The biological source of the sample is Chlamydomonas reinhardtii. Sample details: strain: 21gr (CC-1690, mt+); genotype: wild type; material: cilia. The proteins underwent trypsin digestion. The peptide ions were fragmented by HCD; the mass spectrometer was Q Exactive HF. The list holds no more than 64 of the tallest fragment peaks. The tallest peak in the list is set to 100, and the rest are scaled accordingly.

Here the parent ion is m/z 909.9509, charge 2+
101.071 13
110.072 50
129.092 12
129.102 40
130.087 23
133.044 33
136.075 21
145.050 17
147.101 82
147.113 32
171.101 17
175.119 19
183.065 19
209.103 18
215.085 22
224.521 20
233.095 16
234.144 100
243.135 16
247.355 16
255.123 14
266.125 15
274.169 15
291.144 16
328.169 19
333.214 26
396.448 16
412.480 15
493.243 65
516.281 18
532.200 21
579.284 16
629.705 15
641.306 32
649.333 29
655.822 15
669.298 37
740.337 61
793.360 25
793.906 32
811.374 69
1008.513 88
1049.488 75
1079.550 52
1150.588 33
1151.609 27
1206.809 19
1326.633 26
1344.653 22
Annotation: {"147.113": "y1 +K", "234.144": "y2 +S", "333.214": "y3 +V", "493.243": "y4 +C(+57.02)", "649.333": "y6 +GV", "1008.513": "y9 +PVY", "1079.550": "y10 +A", "1150.588": "y11 +A", "1344.653": "y13 +GH", "793.906": "y15^2+ +LE", "233.095": "b2 +MT", "669.298": "b6", "740.337": "b7 +A", "811.374": "b8 +A", "1326.633": "b13", "129.102": "y1-H2O", "130.087": "y1-NH3", "215.085": "b2-H2O", "328.169": "b3-H2O", "793.360": "b8-H2O", "641.306": "a6", "209.103": "HA internal", "243.135": "LE internal", "266.125": "GHA internal", "516.281": "PVYGV internal", "110.072": "imm H", "133.044": "imm C(cam)", "136.075": "imm Y"}
Candidate sequences:
- MTLEGHAAPVYGVC(+57.02)VSK [0.99]
PTMs: carbamidomethylation on C14; Theoretical neutral mass: 1817.8804 Da; Cleavages seen: 10 of 16; Neutral mass: 1817.887 Da; Residues the ladder does not order: M1-T2, L3-E4, G5-H6, P9-Y11, G12-V13